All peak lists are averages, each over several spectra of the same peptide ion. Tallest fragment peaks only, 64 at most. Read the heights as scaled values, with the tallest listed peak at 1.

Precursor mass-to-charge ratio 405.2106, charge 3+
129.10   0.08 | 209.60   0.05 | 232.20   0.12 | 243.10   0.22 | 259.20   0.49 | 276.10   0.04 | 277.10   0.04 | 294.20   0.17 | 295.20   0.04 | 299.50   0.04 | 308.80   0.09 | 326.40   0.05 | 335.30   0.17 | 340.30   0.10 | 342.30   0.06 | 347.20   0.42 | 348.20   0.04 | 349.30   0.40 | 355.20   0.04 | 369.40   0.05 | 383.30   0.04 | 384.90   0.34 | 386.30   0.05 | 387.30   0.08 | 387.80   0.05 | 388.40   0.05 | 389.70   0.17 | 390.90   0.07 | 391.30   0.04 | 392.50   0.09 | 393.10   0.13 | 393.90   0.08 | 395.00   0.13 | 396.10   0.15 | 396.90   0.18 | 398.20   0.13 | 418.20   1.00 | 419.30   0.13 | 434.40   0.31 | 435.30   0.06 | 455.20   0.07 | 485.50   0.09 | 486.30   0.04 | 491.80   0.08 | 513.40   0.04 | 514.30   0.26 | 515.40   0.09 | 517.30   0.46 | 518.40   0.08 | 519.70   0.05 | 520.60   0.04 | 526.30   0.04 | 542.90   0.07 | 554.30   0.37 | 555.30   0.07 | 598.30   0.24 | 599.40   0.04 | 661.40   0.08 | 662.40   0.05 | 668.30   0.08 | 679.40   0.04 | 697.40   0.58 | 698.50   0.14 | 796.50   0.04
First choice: GGKPEEVVADGR
Confidence: secure, 99%
PTMs: none
Elemental formula: C50H84N16O19
Monoisotopic mass: 1212.6099 Da
Cleavages seen: 6 of 11
Interpreted peaks: 418.20 -> y4 | 697.40 -> b7 | 259.20 -> y5^2 | 517.30 -> y5 | 347.20 -> y3 | 349.30 -> b7^2 | 434.40 -> b9^2 | 598.30 -> b6 | 243.10 -> b3 | 389.70 -> b8-18^2 | 698.50 -> b7 iso1 | 419.30 -> y4 iso1 | 232.20 -> y2 | 340.30 -> b4 or b7-18^2 | 308.80 -> y6^2 | 491.80 -> b10^2 | 518.40 -> y5 iso1 | 209.60 -> y4^2 | 599.40 -> b6 iso1 | 796.50 -> b8 | 679.40 -> b7-18

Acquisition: The sample was obtained from Rattus norvegicus. How were the ions fragmented? By CID. Fragments were measured at unit resolution, so match them within 0.5 m/z.